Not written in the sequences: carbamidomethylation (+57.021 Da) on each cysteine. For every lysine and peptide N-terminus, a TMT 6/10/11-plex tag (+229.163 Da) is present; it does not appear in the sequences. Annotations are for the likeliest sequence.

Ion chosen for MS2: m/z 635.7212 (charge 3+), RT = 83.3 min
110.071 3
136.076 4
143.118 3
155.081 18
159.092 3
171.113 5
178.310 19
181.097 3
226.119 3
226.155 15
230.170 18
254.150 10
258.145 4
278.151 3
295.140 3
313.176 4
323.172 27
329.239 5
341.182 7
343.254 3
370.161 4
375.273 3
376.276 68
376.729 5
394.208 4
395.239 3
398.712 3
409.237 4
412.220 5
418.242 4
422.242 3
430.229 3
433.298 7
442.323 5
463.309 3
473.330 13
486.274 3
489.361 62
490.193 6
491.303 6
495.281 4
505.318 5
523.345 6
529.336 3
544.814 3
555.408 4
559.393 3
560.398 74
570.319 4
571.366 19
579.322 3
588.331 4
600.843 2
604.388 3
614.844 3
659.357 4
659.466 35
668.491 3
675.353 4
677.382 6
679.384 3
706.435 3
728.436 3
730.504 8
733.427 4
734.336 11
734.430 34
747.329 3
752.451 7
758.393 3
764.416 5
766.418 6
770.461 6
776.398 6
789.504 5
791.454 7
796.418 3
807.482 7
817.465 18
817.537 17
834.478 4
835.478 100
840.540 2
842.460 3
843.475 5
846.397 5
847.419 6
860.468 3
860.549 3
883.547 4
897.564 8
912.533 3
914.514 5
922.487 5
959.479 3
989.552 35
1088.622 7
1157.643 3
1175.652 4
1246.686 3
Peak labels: 376.276 [y1 +K], 489.361 [y2 +I], 560.398 [y3 +A], 659.466 [y4 +V], 730.504 [y5 +A], 817.537 [y6 +S], 329.239 [b1 +V], 442.323 [b2 +I], 571.366 [b3 +E], 734.430 [b4 +Y], 835.478 [b5 +T], 989.552 [b7 +PG], 1088.622 [b8 +V], 1175.652 [b9 +S], 1246.686 [b10 +A], 817.465 [b5-H2O], 914.514 [b6-H2O], 1157.643 [b9-H2O], 706.435 [a4], 807.482 [a5], 143.118 [AV-CO internal], 155.081 [PG internal], 171.113 [AV internal], 254.150 [PGV internal], 258.145 [VSA internal], 341.182 [PGVS internal], 412.220 [PGVSA internal], 136.076 [immonium Y], 230.170 [tag ion]
Proposed peptide: VIEYTPGVSAVAIK, 99%
Modifications: only the fixed ones
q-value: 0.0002
Order taken from the database: P6-G7

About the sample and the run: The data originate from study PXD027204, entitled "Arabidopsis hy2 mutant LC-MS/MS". The specimen is from Arabidopsis thaliana. Sample details: strain: Col-4; material: seedlings; genotype: wild type; medium: half-strength Murashige and Skoog, 1% sucrose, agar; fraction: 5. For digestion, trypsin was used. Fragmentation by HCD; spectra measured on Orbitrap Fusion Lumos.